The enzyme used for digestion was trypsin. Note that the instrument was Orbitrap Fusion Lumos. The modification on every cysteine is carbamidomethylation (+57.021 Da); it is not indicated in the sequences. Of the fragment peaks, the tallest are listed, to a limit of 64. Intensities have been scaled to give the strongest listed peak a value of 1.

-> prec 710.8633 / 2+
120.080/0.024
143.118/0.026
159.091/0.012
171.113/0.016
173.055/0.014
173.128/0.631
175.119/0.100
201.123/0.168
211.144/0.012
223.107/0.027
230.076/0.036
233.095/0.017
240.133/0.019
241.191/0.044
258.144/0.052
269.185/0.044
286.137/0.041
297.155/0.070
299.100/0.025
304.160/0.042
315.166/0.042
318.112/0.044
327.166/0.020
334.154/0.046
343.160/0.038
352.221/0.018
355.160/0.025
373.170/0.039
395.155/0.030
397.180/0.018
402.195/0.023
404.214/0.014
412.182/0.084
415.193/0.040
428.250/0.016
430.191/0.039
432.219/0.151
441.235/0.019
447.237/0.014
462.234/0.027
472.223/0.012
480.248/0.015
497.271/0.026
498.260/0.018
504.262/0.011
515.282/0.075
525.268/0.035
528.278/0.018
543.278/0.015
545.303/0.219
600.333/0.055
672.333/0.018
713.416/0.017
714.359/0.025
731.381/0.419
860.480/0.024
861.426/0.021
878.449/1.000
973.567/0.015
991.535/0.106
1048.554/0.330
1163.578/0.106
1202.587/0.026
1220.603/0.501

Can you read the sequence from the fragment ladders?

Converting the precursor at m/z 710.8633 (2+) to neutral mass gives 1419.712 Da.

The y ladder begins at 19.018 (water plus a proton) and is read from the C-terminus:
y1 175.119: +156.101 = R
y2 304.160: +129.041 = E
y3 432.219: +128.059 = Q
y4 545.303: +113.084 = L/I
y5 731.381: +186.078 = W
y6 878.449: +147.068 = F
y7 991.535: +113.086 = L/I
y8 1048.554: +57.019 = G
y9 1163.578: +115.024 = D
y10 1220.603: +57.025 = G
Remainder from the last y ion to MH+: 200.12 = a gap that fits L/I + S, or T + V (order open)

b ladder as read from the N-terminus, with a proton (1.007) as the base:
b2 201.123: +200.116 = a gap that fits L/I + S, or T + V (order open)
b3 258.144: +57.021 = G
b4 373.170: +115.026 = D
b5 430.191: +57.021 = G
b6 543.278: +113.087 = L/I

Reading, N- to C-terminus: [200.116]GDGLFWLQER (unresolved stretches are given as masses). L stands for leucine or isoleucine, which have the same mass.

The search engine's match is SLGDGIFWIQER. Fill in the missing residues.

The gap of 200.116 is SL, calculated 200.116.
Whole peptide: calculated 1419.715 Da, measured 1419.712.

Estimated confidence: 0.99
What each peak is:
| m/z | ion |
|---|---|
| 120.080 | imm(F) |
| 143.118 | int LG-CO |
| 159.091 | imm(W) |
| 171.113 | int LG |
| 173.055 | int GD |
| 173.128 | a2 |
| 175.119 | y1 |
| 201.123 | b2 |
| 230.076 | int GDG |
| 240.133 | b3-H2O |
| 258.144 | b3 |
| 286.137 | int LGD |
| 304.160 | y2 |
| 334.154 | int FW |
| 343.160 | int LGDG |
| 355.160 | b4-H2O |
| 373.170 | b4 |
| 402.195 | a5 |
| 412.182 | b5-H2O |
| 415.193 | y3-NH3 |
| 430.191 | b5 |
| 432.219 | y3 |
| 447.237 | int IFW |
| 504.262 | int GIFW |
| 515.282 | a6 |
| 525.268 | b6-H2O |
| 528.278 | y4-NH3 |
| 543.278 | b6 |
| 545.303 | y4 |
| 672.333 | b7-H2O |
| 714.359 | y5-NH3 |
| 731.381 | y5 |
| 861.426 | y6-NH3 |
| 878.449 | y6 |
| 991.535 | y7 |
| 1048.554 | y8 |
| 1163.578 | y9 |
| 1202.587 | y10-H2O |
| 1220.603 | y10 |